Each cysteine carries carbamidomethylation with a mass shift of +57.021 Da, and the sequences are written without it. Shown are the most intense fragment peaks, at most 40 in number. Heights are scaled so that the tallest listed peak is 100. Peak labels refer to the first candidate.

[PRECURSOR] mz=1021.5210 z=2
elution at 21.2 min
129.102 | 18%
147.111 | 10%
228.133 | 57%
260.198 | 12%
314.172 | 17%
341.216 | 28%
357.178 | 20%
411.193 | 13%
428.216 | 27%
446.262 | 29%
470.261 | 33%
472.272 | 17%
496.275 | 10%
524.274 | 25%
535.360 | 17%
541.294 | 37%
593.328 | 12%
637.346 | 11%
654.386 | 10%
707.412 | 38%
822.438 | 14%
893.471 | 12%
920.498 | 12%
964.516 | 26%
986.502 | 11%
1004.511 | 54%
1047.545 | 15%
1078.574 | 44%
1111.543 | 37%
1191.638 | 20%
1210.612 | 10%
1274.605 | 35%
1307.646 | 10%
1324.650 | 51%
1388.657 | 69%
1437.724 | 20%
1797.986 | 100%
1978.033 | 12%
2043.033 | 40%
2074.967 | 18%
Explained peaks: 129.102 [y1-H2O]; 147.111 [y1]; 228.133 [b2]; 260.198 [y2]; 314.172 [internal LEA]; 341.216 [b3]; 357.178 [internal NLE]; 428.216 [internal NLEA]; 470.261 [b4]; 524.274 [b5-NH3]; 535.360 [y4]; 541.294 [b5]; 637.346 [b6-NH3]; 654.386 [b6]; 707.412 [y6]; 822.438 [y7]; 893.471 [y8]; 964.516 [y9]; 1047.545 [y10-CH4SO]; 1111.543 [y10]; 1210.612 [y11-CH4SO]; 1274.605 [y11]; 1324.650 [y12-CH4SO]; 1388.657 [y12]
Sequence: LNLEAINYM(ox)AADGDFKIK, 0.99
Modified residues: oxidation on M9 | Calculated monoisotopic mass: 2041.0190 Da | Precursor mass error: +4.1 ppm | Intensity explained: 60% | Cleavages seen: 14 of 17 | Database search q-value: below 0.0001 | Protein's organism: Homo sapiens

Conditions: The study's record names Homo sapiens and Trypanosoma cruzi cruzi. Digestion enzyme: trypsin. Instrument for these spectra: TripleTOF 6600.